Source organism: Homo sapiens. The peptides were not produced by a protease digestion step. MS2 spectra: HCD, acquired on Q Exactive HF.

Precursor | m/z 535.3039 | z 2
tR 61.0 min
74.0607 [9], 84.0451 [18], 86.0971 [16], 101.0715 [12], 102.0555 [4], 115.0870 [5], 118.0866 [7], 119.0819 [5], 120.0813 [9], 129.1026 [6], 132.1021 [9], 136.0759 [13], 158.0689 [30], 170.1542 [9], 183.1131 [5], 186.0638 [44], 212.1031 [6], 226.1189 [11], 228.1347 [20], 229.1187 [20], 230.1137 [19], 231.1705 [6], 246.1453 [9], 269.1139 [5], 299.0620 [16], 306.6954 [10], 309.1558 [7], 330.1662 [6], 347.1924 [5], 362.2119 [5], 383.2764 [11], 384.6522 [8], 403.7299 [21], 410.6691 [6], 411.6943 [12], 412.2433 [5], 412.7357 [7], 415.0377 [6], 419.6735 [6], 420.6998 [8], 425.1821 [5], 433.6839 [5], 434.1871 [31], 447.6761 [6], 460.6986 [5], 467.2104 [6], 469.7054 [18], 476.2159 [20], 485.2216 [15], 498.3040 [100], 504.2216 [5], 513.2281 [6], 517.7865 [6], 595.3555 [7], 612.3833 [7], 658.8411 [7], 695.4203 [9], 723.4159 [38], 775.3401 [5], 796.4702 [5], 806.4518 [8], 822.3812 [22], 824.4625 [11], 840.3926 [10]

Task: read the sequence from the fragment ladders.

Precursor at m/z 535.3039 and 2+, hence neutral mass 1068.593 Da.

y series, C-terminal end first, starting from the mass of water plus a proton (19.018):
y1 118.0866: +99.0688 = V
y2 246.1453: +128.0587 = Q
y3 347.1924: +101.0471 = T
Difference between MH+ and the last y ion: 722.41 = a gap (residues unknown)

With a proton (1.007) as the starting point, the b ladder from the N-terminus reads:
b(n) 383.2764: +382.2691 = a gap (residues unknown)
b(n) 498.3040: +115.0276 = D
b(n) 595.3555: +97.0515 = P
b(n) 723.4159: +128.0604 = Q
b(n) 824.4625: +101.0466 = T
Taking water and the last b ion from MH+ leaves 227.13 = tentatively A + R, or L/I + N, or Q + V, order unknown

These steps get as far as {382.2691}DPQTQV, leaving the gaps open.

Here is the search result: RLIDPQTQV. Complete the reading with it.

Gap 382.2691 -> RLI (382.269)
Whole peptide: calculated 1068.593 Da, measured 1068.593.

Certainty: 0.99
Ions assigned: 118.0866: y1 | 246.1453: y2 | 347.1924: y3 | 383.2764: b3 | 498.3040: b4 | 595.3555: b5 | 723.4159: b6 | 362.2119: b6^2 | 824.4625: b7 | 412.7357: b7^2 | 228.1347: y2-H2O | 229.1187: y2-NH3 | 330.1662: y3-NH3 | 806.4518: b7-H2O | 403.7299: b7-H2O^2 | 695.4203: a6 | 796.4702: a7 | 74.0607: imm T | 84.0451: imm Q-NH3 | 86.0971: imm L/I | 101.0715: imm Q